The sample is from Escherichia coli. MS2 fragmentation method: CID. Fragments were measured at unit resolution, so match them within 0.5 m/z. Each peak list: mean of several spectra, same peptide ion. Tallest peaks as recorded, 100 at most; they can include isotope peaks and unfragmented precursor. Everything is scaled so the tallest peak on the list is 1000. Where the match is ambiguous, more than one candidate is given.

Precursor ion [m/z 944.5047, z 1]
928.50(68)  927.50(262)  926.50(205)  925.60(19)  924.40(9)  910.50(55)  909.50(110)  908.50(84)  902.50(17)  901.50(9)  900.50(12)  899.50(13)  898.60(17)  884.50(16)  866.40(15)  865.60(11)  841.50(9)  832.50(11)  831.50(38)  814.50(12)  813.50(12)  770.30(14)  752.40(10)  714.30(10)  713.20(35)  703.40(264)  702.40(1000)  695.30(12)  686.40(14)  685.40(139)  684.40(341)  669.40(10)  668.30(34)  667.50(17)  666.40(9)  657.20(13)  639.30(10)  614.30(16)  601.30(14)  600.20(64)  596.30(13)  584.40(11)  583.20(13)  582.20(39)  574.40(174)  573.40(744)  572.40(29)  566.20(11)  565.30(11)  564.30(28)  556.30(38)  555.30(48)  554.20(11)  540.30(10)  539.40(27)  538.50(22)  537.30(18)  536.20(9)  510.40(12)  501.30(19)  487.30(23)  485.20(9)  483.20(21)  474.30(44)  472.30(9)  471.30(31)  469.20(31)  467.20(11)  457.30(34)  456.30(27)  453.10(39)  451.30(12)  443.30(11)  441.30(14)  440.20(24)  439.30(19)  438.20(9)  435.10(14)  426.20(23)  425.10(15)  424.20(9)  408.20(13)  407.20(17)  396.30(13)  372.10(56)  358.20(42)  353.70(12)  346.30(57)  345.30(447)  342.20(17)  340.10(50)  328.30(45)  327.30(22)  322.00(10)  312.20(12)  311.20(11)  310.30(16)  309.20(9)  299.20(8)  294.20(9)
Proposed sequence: IEEVELGR, very high, 99%
Protein's organism: Escherichia coli
Order taken from the database: I1-E2, L6-R8
Assignments:
ion	m/z
y3	345.30
y4	474.30
y5	573.40
y5 isotope	574.40
y6-18	684.40
y6	702.40
y6 isotope	703.40
precursor-18	926.50
precursor-17	927.50